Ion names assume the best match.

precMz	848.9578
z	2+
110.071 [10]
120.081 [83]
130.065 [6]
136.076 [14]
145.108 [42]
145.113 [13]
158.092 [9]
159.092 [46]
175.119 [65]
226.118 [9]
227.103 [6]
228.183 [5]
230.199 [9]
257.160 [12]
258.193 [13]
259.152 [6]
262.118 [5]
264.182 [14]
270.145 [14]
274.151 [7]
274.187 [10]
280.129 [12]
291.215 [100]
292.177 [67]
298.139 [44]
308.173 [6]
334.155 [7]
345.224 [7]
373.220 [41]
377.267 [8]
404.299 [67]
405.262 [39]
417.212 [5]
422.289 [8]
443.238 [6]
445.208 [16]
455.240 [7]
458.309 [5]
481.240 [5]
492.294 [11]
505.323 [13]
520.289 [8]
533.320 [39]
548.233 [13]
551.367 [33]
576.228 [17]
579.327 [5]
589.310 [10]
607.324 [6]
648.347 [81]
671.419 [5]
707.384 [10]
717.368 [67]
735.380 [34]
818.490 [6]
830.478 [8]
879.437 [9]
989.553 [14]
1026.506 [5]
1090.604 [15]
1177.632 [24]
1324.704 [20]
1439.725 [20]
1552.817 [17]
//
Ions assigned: 120.081 -> immonium F; 175.119 -> y(1); 145.108 -> whole tag; 373.220 -> b(2); 1177.632 -> y(11); 1324.704 -> y(12); 1439.725 -> y(13); 1090.604 -> y(10); 989.553 -> y(9); 258.193 -> b(1); 257.160 -> y(2)-NH3; 492.294 -> a(3); 274.187 -> y(2); 158.092 -> y(1)-NH3; 879.437 -> b(7); 230.199 -> a(1); 520.289 -> b(3); 345.224 -> y(3); 607.324 -> b(4); 818.490 -> y(7); 1026.506 -> b(8); 579.327 -> a(4); 671.419 -> y(6); 458.309 -> y(4)
Sequence: [iTRAQ4plex]-LDFSTGNFNVLAVR (0.99)
PTMs: an iTRAQ 4-plex tag on the N-terminus
Molecular formula: C74[13C]3H121N20[15N]O22
Calculated mass: 1695.9066 Da
Precursor mass error: -3.3 ppm
Intensity explained: 33%
Bonds covered: 11 of 13
Protein: Translocating chain-associated membrane protein 1 (Tram1, Q91V04)
Protein's organism: Mus musculus
Observed mass: 1695.901 Da

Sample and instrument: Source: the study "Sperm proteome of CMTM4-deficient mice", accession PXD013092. The sample analysed here came from Mus musculus. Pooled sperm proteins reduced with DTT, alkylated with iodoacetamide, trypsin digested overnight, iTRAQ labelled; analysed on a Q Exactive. Peptides were generated by digestion with trypsin. Analysis was carried out on Q Exactive.